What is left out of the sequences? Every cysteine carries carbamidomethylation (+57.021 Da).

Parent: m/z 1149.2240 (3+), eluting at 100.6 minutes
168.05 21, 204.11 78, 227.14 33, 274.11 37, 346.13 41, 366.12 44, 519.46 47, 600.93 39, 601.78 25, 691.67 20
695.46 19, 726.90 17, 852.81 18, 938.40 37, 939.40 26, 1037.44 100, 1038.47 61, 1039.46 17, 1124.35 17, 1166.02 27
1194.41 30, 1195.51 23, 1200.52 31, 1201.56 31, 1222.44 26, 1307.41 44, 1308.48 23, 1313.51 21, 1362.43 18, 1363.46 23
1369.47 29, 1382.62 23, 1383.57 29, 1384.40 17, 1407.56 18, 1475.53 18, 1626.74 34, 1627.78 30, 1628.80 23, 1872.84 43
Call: HLDTEVNEVYISLLPAPPDPEEEEEAAIVEP isolated at M+1 (confidence 80%)
Measured neutral mass: 3444.650 Da (M+1 peak)
Annotation: b3 at 366.12, b9++ at 519.46, b10++ at 600.93, b6 at 695.46, b8 at 938.40, b8 isotope at 939.40, b9 at 1037.44, b9 isotope at 1038.47, b21++ at 1166.02, b10 at 1200.52, b11 at 1313.51, b12-H2O at 1382.62, b12-NH3 at 1383.57, b12-NH3 isotope at 1384.40, b14 at 1626.74, b14 isotope at 1627.78

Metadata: The biological source of the sample is Homo sapiens. Sample conditions: material: skeletal muscle biopsy; clinical group: healthy (no neuromuscular disorder); extract: whole tissue protein lysate, tryptic digest. The digesting enzyme was trypsin. Measured on Orbitrap Fusion Lumos (HCD). Fragment m/z values are accurate only to about 0.5.